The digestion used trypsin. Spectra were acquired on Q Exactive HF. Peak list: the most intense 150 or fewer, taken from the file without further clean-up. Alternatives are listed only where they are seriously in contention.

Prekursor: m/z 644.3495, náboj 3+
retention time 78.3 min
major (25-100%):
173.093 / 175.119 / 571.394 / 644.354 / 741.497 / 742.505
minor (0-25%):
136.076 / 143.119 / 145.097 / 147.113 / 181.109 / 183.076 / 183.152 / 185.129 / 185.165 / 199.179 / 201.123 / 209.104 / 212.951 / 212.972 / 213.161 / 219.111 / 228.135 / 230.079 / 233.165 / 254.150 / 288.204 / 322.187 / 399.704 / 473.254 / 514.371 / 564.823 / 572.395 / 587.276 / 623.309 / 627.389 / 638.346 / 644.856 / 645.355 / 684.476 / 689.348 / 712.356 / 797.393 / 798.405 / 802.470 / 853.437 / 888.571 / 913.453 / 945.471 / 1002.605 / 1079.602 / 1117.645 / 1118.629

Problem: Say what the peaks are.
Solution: a2 145.097; b2 173.093; y1 175.119; AGV internal 228.135; DN internal 230.079; b3-H2O 254.150; y2 288.204; y4 514.371; y5 571.394; y5 13C 572.395; b6 587.276; prec-H2O+++ 638.346; prec+++ 644.354; y6 684.476; y7 741.497; y7 13C 742.505; b9-NH3 797.393; y8 888.571; y9 1002.605; y10 1117.645

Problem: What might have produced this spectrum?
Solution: TAVSNNAGVDNFGLGLLLR - 99%

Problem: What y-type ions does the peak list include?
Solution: y1, y2, y4, y5, y6, y7, y8, y9 and y10.

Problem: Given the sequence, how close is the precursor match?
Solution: Expected m/z 644.3497; deviation -0.3 ppm.